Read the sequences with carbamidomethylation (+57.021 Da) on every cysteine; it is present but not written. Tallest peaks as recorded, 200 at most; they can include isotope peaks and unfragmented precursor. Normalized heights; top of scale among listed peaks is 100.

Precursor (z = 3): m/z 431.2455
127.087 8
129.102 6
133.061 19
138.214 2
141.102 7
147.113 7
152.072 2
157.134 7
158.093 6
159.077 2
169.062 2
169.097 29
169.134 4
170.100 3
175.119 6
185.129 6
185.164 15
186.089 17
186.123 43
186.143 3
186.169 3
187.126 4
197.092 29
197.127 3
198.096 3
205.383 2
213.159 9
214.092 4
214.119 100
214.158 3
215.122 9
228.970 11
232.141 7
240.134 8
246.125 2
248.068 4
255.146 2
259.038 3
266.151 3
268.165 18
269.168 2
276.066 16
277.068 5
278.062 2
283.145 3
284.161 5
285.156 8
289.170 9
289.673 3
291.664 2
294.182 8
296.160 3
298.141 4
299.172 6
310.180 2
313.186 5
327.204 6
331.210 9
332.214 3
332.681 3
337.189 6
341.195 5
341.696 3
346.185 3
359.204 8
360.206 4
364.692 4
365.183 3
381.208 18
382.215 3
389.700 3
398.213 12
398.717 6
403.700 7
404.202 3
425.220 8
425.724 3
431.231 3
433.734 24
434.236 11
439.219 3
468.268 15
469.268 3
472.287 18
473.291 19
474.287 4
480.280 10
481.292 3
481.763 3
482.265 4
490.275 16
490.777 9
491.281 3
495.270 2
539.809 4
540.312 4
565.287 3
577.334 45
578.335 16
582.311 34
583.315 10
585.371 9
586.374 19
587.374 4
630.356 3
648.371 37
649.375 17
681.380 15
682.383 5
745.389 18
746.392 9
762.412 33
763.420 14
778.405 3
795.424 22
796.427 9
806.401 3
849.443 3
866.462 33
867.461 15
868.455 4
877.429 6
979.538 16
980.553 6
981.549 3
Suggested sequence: VNVLANVNHVGR (0.99)
Modifications: none
Molecular formula: C55H94N20O16
Theoretical neutral mass: 1290.7157 Da
Mass error: -0.8 ppm
Residues the ladder does not order: V1-N2
Marked peaks: [(175.119, "y_1"), (232.141, "y_2"), (331.210, "y_3"), (468.268, "y_4"), (582.311, "y_5"), (291.664, "y_5²⁺"), (681.380, "y_6"), (341.195, "y_6²⁺"), (795.424, "y_7"), (398.213, "y_7²⁺"), (866.462, "y_8"), (433.734, "y_8²⁺"), (979.538, "y_9"), (490.275, "y_9²⁺"), (539.809, "y_10²⁺"), (214.119, "b_2"), (313.186, "b_3"), (158.093, "y_1-NH3"), (565.287, "y_5-NH3"), (283.145, "y_5-NH3²⁺"), (332.681, "y_6-NH3²⁺"), (778.405, "y_7-NH3"), (389.700, "y_7-NH3²⁺"), (849.443, "y_8-NH3"), (425.220, "y_8-NH3²⁺"), (481.763, "y_9-NH3²⁺"), (197.092, "b_2-NH3"), (296.160, "b_3-NH3"), (480.280, "b_5-NH3"), (186.123, "a_2"), (157.134, "int. LA-CO"), (185.129, "int. LA"), (185.164, "int. VL-CO"), (186.089, "int. AN"), (213.159, "int. VL"), (285.156, "int. ANV"), (299.172, "int. LAN"), (327.204, "int. NVL"), (187.126, "a_2+i"), (198.096, "b_2-NH3+i"), (215.122, "b_2+i"), (332.214, "y_3+i"), (341.696, "y_6²⁺+i"), (398.717, "y_7²⁺+i"), (425.724, "y_8-NH3²⁺+i"), (434.236, "y_8²⁺+i"), (469.268, "y_4+i"), (482.265, "y_9-NH3²⁺+i"), (490.777, "y_9²⁺+i"), (491.281, "y_9²⁺+2i"), (540.312, "y_10²⁺+i"), (583.315, "y_5+i"), (682.383, "y_6+i"), (796.427, "y_7+i"), (867.461, "y_8+i")]

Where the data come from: Sample details: organism: Metallosphaera javensis and Candidatus Micrarchaeota ARM-1; material: whole cells; treatment: co-culture with symbiont ARM-1. Protease: trypsin. Data were collected with HCD fragmentation on Orbitrap Exploris 480.